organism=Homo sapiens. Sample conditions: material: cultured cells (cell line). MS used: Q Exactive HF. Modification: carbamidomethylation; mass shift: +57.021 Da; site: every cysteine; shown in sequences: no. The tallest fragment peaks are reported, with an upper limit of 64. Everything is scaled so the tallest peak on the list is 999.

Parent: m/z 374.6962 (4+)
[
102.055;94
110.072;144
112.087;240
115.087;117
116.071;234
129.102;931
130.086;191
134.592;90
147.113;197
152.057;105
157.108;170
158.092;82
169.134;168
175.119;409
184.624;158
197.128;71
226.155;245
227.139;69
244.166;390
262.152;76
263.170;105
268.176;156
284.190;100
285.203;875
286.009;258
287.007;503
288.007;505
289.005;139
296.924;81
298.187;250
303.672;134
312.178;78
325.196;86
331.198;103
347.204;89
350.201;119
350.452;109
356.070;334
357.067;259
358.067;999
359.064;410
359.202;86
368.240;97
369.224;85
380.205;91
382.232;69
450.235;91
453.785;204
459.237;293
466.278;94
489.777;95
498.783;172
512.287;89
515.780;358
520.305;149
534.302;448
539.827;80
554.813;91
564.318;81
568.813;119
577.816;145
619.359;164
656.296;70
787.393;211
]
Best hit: RKT[Phospho]LERETASPK (65%); alternatively RKTLERET[Phospho]ASPK (30%)
Too few site-determining ions to place the modification firmly.
Protein: Rho GTPase-activating protein 28 (ARHGAP28, Q9P2N2); Protein positions: 610-621; Species: Homo sapiens; Precursor neutral mass: 1494.756 Da
Fragment matches for the first candidate: 102.06 [E immonium], 112.09 [R-NH3 immonium], 129.10 [y(1)-H2O], 130.09 [y(1)-NH3], 134.59 [b(2)-NH3^2], 147.11 [y(1)], 184.62 [b(3)-H3PO4^2], 226.16 [y(2)-H2O], 227.14 [y(2)-NH3], 244.17 [y(2)], 268.18 [b(2)-NH3], 285.20 [b(2)], 331.20 [y(3)], 350.20 [p-H3PO4^4], 350.45 [p-H3PO4^4 13C], 368.24 [b(3)-H3PO4], 450.24 [y(8)-H2O^2], 459.24 [y(8)^2], 498.78 [b(8)-H3PO4^2], 515.78 [y(9)^2], 534.30 [b(9)-H3PO4^2], 577.82 [b(10)-H3PO4^2]